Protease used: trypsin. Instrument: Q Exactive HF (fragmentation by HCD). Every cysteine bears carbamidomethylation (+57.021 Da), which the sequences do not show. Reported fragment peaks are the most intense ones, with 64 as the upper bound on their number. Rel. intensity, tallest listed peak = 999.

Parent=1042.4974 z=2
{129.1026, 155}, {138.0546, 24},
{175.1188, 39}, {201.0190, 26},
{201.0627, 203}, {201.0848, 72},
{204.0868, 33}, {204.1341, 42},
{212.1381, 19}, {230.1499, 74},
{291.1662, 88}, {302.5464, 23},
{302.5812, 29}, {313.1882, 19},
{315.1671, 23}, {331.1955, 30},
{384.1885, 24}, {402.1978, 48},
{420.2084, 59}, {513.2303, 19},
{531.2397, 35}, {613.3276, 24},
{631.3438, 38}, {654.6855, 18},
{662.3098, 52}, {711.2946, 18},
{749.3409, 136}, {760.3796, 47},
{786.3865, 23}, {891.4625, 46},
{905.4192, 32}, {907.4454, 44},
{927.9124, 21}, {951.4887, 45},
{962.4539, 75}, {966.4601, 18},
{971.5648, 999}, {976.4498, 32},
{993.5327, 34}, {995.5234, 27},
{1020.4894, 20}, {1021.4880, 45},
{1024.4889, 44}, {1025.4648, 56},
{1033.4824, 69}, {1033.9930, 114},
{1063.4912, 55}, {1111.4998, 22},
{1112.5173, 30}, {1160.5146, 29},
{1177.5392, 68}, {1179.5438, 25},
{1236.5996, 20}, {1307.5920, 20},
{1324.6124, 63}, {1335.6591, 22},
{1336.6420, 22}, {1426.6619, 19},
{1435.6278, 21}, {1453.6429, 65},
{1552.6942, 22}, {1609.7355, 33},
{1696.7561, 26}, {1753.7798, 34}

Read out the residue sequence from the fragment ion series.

The precursor ion at m/z 1042.4974 carries charge 2+, so its neutral mass is 2082.980 Da.

Reading from the C-terminal end, the y series starts at water plus a proton (19.018):
y2 204.1341: +185.1163 = a gap that could be G + K
y3 291.1662: +87.0321 = S
y4 420.2084: +129.0422 = E
y6 662.3098: +242.1014 = a gap that could be N + Q
y7 749.3409: +87.0311 = S
y9 905.4192: +156.0783 = a gap that could be G + V
y10 962.4539: +57.0347 = G
y11 1063.4912: +101.0373 = T
y12 1177.5392: +114.0480 = N
y13 1324.6124: +147.0732 = F
y14 1453.6429: +129.0305 = E
y15 1552.6942: +99.0513 = V
y16 1609.7355: +57.0413 = G
y17 1696.7561: +87.0206 = S
y18 1753.7798: +57.0237 = G
MH+ exceeds the last y ion by 330.21, corresponding to a gap of unknown composition

In the b series, reading runs from the N-terminus and begins at a proton (1.007):
b2 230.1499: +229.1426 = a gap that could be K + T
b3 331.1955: +101.0456 = T
b 631.3438: +300.1483 = a gap of unknown composition
b 760.3796: +129.0358 = E
b 907.4454: +147.0658 = F
b 1021.4880: +114.0426 = N
b 1179.5438: +158.0558 = a gap that could be A + S, or G + T

These singly charged ions give only part of the sequence: {229.1426}TGSGVEFNTG{156.0783}S{242.1014}ES{185.1163}.

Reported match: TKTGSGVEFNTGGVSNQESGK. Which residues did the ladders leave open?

Gap 229.1426 -> TK (229.143)
Gap 156.0783 -> GV (156.090)
Gap 242.1014 -> NQ (242.102)
Gap 185.1163 -> GK (185.116)
Whole peptide: calculated 2082.982 Da, measured 2082.980.

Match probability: 0.99
Peak assignments: 129.1026 [y1-H2O]; 749.3409 [y7]; 1033.9930 [parent-NH3++]; 291.1662 [y3]; 962.4539 [y10]; 230.1499 [b2]; 1033.4824 [parent-H2O++]; 1177.5392 [y12]; 1453.6429 [y14]; 1324.6124 [y13]; 420.2084 [y4]; 1063.4912 [y11]; 662.3098 [y6]; 402.1978 [y4-H2O]; 760.3796 [b8]; 1021.4880 [b10]; 907.4454 [b9]; 204.1341 [y2]; 631.3438 [b7]; 531.2397 [y5-NH3]; 1753.7798 [y18]; 1609.7355 [y16]; 905.4192 [y9]; 331.1955 [b3]; 1160.5146 [y12-NH3]; 1696.7561 [y17]; 1179.5438 [b12]; 613.3276 [b7-H2O]; 315.1671 [TGGV internal]; 1552.6942 [y15]; 1335.6591 [b14]; 1435.6278 [y14-H2O]; 927.9124 [y19++]; 1236.5996 [b13]; 1307.5920 [y13-NH3]; 212.1381 [b2-H2O]; 313.1882 [b3-H2O]